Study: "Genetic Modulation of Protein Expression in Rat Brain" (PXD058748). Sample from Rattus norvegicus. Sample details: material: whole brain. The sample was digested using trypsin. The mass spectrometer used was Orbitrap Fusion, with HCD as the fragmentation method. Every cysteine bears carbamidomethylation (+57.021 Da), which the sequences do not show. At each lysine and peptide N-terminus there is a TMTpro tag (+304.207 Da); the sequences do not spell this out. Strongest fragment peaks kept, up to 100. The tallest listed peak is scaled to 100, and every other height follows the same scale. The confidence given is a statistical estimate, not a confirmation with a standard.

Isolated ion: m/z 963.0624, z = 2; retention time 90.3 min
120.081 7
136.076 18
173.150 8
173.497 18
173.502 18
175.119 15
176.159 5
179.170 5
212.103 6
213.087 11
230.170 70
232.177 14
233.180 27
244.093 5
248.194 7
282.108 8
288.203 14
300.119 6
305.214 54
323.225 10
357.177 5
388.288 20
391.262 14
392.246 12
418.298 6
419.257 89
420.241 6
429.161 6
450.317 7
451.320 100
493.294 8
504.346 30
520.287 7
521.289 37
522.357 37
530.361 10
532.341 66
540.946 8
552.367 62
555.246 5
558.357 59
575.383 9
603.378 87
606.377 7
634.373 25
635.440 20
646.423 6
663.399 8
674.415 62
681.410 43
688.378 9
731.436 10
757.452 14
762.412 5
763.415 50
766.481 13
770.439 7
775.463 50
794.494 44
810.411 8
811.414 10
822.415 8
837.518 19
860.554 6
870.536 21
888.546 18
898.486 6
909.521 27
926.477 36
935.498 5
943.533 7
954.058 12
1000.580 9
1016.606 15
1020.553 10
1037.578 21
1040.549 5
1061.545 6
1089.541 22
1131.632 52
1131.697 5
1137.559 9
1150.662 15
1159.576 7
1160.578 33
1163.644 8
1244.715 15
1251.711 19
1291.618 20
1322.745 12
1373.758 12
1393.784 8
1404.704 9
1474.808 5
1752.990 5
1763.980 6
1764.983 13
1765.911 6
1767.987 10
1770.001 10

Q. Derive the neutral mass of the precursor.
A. Evaluating 2 × (m/z − 1.00728) gives 1924.110 Da.

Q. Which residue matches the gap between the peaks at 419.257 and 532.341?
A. Gap 113.084: leucine or isoleucine (L/I), residue mass 113.084.

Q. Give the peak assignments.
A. y1 at 451.32; y2 at 552.37; y3 at 681.41; y4 at 794.49; y5 at 909.52; y6 at 1037.58; y7 at 1150.66; y8 at 1251.71; y9 at 1322.75; y10 at 1393.78; b1 at 419.26; b2 at 532.34; b3 at 603.38; b4 at 674.42; b5 at 775.46; b6 at 888.55; b7 at 1016.61; b8 at 1131.63; b9 at 1244.72; b10 at 1373.76; b11 at 1474.81; y3-H2O at 663.40; y6-NH3 at 1020.55; b5-H2O at 757.45; b6-H2O at 870.54; a1 at 391.26; a2 at 504.35; a3 at 575.38; a4 at 646.42; a6 at 860.55; precursor-H2O²⁺ at 954.06; internal QD at 244.09; internal LQD at 357.18; cleaved tag at 305.21

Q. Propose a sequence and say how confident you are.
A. NLAATLQDIETK (0.99)
Looks chimeric with: SEIEYYAMLAK (2+), giving b2 at 521.29; y2 at 522.36; b3 at 634.37; y3 at 635.44; b4 at 763.42; y4 at 766.48; y5 at 837.52; b5 at 926.48; y6 at 1000.58; b6 at 1089.54; b7 at 1160.58; y7 at 1163.64; b8 at 1291.62; b9 at 1404.70